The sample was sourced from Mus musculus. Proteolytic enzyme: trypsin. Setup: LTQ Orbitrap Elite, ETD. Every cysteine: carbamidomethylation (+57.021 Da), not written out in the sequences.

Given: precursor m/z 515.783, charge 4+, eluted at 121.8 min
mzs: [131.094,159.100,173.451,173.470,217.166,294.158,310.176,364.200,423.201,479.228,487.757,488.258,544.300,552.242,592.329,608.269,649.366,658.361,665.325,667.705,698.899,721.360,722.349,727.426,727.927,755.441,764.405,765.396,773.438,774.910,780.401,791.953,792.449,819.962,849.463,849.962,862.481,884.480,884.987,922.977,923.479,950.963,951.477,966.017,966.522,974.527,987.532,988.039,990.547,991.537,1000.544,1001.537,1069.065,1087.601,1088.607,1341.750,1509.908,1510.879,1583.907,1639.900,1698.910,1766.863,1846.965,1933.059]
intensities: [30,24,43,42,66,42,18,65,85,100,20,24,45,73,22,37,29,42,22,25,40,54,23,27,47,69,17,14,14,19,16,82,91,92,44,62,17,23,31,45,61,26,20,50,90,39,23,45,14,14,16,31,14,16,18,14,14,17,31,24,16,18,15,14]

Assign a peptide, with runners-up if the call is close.
AKM(+15.99)DELRPLIPVLEEYK
Posterior probability: 99%

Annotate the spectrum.
131.094 → z1
217.166 → c2
294.158 → z2
310.176 → y2
364.200 → c3
423.201 → z3
479.228 → c4
487.757 → c8^2+
488.258 → c8^2+ isotope
544.300 → c9^2+
552.242 → z4
608.269 → c5
649.366 → c11^2+
658.361 → z16^3+
665.325 → z5
698.899 → c12^2+
721.360 → c6
727.426 → z12^2+
727.927 → z12^2+ isotope
755.441 → c13^2+
764.405 → z6
765.396 → z6+H
791.953 → z13^2+
792.449 → z13^2+ isotope
819.962 → c14^2+
849.463 → z14^2+
849.962 → z14^2+ isotope
884.480 → c15^2+
884.987 → c15^2+ isotope
922.977 → z15^2+
923.479 → z15^2+ isotope
966.017 → c16^2+
966.522 → c16^2+ isotope
990.547 → y8
1087.601 → c9
1088.607 → c9 isotope
1583.907 → z13+H

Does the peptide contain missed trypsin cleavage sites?
missed=1; after K2.

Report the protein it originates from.
Noelin (Olfm1, O88998), residues 156 to 172.

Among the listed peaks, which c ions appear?
c2, c3, c4, c5, c6, c8, c9, c11, c12, c13, c14, c15 and c16.